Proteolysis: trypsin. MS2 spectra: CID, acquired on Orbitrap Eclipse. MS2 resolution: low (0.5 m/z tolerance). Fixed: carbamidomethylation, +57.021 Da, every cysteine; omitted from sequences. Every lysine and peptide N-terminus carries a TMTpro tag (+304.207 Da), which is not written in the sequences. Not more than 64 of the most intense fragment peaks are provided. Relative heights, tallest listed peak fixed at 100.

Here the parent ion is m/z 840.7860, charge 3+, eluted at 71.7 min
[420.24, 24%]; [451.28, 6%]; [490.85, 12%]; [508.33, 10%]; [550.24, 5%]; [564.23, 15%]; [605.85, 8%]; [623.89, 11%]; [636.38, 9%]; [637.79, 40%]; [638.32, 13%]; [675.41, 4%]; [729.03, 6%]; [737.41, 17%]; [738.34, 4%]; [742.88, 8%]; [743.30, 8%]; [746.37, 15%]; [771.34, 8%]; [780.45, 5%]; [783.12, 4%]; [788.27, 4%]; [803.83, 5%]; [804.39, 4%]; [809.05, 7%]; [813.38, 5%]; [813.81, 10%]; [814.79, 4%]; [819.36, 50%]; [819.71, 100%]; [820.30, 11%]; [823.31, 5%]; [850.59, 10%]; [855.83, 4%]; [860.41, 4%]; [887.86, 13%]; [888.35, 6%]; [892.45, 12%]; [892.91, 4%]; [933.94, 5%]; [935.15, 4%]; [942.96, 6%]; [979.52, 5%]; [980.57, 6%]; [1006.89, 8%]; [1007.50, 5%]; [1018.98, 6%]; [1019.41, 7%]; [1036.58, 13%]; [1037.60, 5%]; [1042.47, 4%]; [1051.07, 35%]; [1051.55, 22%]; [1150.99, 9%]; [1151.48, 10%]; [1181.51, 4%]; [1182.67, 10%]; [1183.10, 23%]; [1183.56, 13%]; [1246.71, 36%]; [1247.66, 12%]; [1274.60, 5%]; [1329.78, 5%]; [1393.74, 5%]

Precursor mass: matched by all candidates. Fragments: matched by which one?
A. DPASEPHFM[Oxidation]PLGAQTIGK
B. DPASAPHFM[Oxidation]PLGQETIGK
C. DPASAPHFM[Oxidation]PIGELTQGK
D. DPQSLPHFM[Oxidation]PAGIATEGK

C fits best. How many b and y ions match? 8 for A, 20 for B, 25 for C and 12 for D.

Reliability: 0.99
Peak assignments: 451.28 y1 | 508.33 y2 | 636.38 y3 | 737.41 y4 | 850.59 y5 | 979.52 y6 | 1036.58 y7 | 1246.71 y9 | 623.89 y9²⁺ | 1393.74 y10 | 887.86 y13²⁺ | 1051.07 y17²⁺ | 420.24 b1 | 675.41 b4 | 746.37 b5 | 980.57 b7 | 490.85 b7²⁺ | 564.23 b8²⁺ | 1274.60 b9 | 637.79 b9²⁺ | 743.30 b11²⁺ | 892.45 b14²⁺ | 942.96 b15²⁺ | 933.94 b15-H2O²⁺ | 771.34 b12²⁺ or y11²⁺ | 738.34 y4 iso1 | 1037.60 y7 iso1 | 1247.66 y9 iso1